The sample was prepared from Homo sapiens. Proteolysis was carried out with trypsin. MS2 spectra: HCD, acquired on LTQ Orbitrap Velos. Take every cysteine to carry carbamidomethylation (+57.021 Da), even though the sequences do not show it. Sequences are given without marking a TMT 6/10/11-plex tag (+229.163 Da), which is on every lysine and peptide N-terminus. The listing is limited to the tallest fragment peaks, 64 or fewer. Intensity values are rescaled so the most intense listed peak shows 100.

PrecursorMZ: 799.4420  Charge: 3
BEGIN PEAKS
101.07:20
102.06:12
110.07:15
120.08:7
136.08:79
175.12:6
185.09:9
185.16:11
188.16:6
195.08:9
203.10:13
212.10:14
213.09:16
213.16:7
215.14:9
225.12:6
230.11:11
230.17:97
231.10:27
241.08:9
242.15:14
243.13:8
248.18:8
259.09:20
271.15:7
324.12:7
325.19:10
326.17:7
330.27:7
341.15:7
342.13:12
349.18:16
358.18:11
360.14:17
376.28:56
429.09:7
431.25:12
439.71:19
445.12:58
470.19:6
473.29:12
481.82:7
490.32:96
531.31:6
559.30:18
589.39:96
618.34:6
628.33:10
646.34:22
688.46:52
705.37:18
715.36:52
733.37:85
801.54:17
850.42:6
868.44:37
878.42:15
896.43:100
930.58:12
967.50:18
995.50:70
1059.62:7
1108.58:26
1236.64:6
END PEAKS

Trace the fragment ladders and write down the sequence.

Converting the precursor at m/z 799.4420 (3+) to neutral mass gives 2395.304 Da.

The y series is read from the C-terminus and starts from water plus a proton (19.018):
y1 376.28: +357.26 = K(+229.16)
y2 490.32: +114.04 = N
y3 589.39: +99.07 = V
y4 688.46: +99.07 = V
y5 801.54: +113.08 = L/I
y6 930.58: +129.04 = E
y7 1059.62: +129.04 = E
MH+ exceeds the last y ion by 1336.69, corresponding to a gap, left open

b series, N-terminal residue first, counted from a proton (1.007):
b? 431.25: +430.24 = maybe N + S, after taking off the terminal +229.16; order not shown
b? 559.30: +128.05 = Q
b? 646.34: +87.04 = S
b? 733.37: +87.03 = S
b? 896.43: +163.06 = Y
b? 995.50: +99.07 = V
b? 1108.58: +113.08 = L/I
b? 1236.64: +128.06 = Q

b 1236.64 plus y 1059.62 differs from the neutral mass plus two protons by 101.06 = T

Together the steps give <430.24>QSSYVLQTEELVVNK, with each open stretch written as its mass. Any L could be I.

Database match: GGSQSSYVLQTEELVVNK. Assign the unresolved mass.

430.24: [+229.1629]-GGS, 430.238 by calculation
The peptide's calculated mass is 2395.300 Da.

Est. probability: 0.99
Interpreted peaks:
101.07  imm(Q)
102.06  imm(E)
136.08  imm(Y)
185.16  internal VL-CO
203.10  internal TE-CO
212.10  internal QT-H2O
213.09  internal TE-H2O
213.16  internal VL
215.14  internal EL-CO
225.12  internal EL-H2O
230.11  internal QT
230.17  whole tag
231.10  internal TE
241.08  internal EE-H2O
242.15  internal LQ
243.13  internal EL
259.09  internal EE
342.13  internal TEE-H2O
360.14  internal TEE
376.28  y1
431.25  b3
473.29  y2-NH3
490.32  y2
531.31  a4
559.30  b4
589.39  y3
618.34  a5
628.33  b5-H2O
646.34  b5
688.46  y4
705.37  a6
715.36  b6-H2O
733.37  b6
801.54  y5
868.44  a7
878.42  b7-H2O
896.43  b7
930.58  y6
967.50  a8
995.50  b8
1059.62  y7
1108.58  b9
1236.64  b10